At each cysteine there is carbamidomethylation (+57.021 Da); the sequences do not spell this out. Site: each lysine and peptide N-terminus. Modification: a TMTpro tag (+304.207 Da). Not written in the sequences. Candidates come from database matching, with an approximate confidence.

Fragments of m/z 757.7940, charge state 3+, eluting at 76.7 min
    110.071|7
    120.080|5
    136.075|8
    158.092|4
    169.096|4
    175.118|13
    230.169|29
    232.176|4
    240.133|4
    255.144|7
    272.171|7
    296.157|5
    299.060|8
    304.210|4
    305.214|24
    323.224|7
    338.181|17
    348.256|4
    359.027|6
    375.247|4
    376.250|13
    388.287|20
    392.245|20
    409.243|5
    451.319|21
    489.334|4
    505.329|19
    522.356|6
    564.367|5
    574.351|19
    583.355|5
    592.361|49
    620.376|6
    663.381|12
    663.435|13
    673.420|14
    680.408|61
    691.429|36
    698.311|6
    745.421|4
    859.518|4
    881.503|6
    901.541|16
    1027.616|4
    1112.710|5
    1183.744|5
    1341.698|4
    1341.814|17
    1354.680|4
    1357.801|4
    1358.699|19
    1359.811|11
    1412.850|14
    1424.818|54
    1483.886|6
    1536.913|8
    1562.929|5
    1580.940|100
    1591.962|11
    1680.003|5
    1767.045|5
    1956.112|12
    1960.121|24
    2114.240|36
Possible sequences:
* SLSVPAAGTAKPPTLPR, very strong
Formula: C90[13C]14H177N23[15N]4O28; Explained intensity: 56%; Cleavages seen: 13 of 16
Peak assignments:
1580.940	y13
680.408	y6
592.361	b3
691.429	b4
305.214	whole tag
392.245	b1
505.329	b2
574.351	b3-H2O
1341.814	y10
1412.850	y11
673.420	b4-H2O
175.118	y1
663.435	a4
663.381	y6-NH3
1591.962	b11
272.171	y2
255.144	y2-NH3
1483.886	y12
1112.710	y7
1183.744	y8
1562.929	y13-H2O
1767.045	y15
1680.003	y14
409.243	internal-PPTL
583.355	y5
564.367	a3
859.518	b6
240.133	internal-PAA
169.096	internal-PA
158.092	y1-NH3

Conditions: The sample originates from Mus musculus. Sample conditions: material: chondrocytes; extract: total protein (unenriched); fraction: 04. For digestion, trypsin was used. Data acquired on Orbitrap Fusion Lumos.